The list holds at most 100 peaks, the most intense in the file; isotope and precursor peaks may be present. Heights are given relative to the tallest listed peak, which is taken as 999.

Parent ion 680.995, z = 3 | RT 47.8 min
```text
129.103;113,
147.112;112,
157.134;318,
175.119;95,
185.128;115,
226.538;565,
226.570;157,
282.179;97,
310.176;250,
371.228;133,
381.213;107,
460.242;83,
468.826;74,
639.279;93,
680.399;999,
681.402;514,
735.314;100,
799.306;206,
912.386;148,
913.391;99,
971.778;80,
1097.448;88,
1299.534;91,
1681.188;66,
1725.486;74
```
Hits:
1. AITSSALVNSGQIC[Carbamidomethyl]M[Oxidation]STER, probability 0.90
Modified residues: carbamidomethylation on C14 and oxidation on M15 | Monoisotopic mass: 2039.9616 Da | Bonds covered: 6 of 18 | Protein match: Aldehyde dehydrogenase domain-containing protein (FOMPIDRAFT_1131822, S8DT42) | Observed mass: 2039.963 Da | Order not fixed by the main ion series: A1-I2, T3-S5, A6-Q12, M15-E18
Assigned peaks:
  157.13 a2+
  175.12 y1+
  185.13 b2+
  371.23 int(SALV)
  460.24 b5+
  639.28 y5+
  735.31 y6-CH4SO+
  799.31 y6+
  912.39 y7+
  913.39 y7+ M+1

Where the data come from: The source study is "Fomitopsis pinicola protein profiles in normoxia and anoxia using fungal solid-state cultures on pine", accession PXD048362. The origin of the sample is Fomitopsis pinicola. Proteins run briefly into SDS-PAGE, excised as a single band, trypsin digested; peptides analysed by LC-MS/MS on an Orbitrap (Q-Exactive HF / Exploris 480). The digest was prepared with trypsin. The instrument in this experiment was Orbitrap Exploris 480.